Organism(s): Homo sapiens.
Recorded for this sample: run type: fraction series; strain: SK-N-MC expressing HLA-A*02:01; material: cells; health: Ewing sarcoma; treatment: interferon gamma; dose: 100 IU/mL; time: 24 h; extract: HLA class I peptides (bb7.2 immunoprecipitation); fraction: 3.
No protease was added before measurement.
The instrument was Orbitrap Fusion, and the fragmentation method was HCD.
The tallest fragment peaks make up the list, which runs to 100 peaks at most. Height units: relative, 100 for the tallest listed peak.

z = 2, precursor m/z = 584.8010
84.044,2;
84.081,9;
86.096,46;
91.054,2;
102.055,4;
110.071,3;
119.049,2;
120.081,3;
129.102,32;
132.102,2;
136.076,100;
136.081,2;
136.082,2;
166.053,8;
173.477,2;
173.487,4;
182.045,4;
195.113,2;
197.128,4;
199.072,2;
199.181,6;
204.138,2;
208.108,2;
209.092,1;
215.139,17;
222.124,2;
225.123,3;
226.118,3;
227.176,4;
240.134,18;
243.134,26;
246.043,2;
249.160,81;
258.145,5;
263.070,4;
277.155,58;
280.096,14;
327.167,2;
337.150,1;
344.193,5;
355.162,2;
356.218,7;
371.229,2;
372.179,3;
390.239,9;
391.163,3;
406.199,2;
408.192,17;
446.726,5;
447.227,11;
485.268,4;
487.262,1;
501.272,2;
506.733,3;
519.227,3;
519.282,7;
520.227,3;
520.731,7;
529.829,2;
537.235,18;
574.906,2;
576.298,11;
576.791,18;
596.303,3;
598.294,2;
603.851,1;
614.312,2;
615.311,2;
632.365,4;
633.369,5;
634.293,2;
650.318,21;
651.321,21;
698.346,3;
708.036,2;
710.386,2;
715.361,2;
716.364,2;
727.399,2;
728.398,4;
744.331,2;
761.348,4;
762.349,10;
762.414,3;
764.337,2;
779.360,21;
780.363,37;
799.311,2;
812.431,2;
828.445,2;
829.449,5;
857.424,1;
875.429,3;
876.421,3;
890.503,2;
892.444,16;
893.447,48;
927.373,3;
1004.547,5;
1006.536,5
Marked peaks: 166.053 y1; 280.096 y2; 408.192 y3; 537.235 y4; 650.318 y5; 779.360 y6; 892.444 y7; 446.726 y7++; 277.155 b2; 390.239 b3; 519.282 b4; 632.365 b5; 263.070 y2-NH3; 344.193 y3-CH4SO; 391.163 y3-NH3; 519.227 y4-H2O; 715.361 y6-CH4SO; 761.348 y6-H2O; 828.445 y7-CH4SO; 501.272 b4-H2O; 249.160 a2; 199.181 LI-CO internal; 215.139 IE-CO internal; 225.123 IE-H2O internal; 227.176 LI internal; 240.134 EK-H2O internal; 243.134 IE internal; 258.145 EK internal; 356.218 LIE internal; 371.229 LEK internal; 372.179 ELE internal; 84.044 imm. E-H2O; 84.081 imm. K-NH3; 86.096 imm. L/I; 102.055 imm. E; 136.076 imm. Y
Top hit: YLIELEKNM(+15.99)
Reliability: 99%
Formula: C52H85N11O17S; Explained intensity: 62%; Bond coverage: 7 of 8; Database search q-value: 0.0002; Protein: Tetratricopeptide repeat protein 1 (TTC1, Q99614); Location: 96-104; Species: Homo sapiens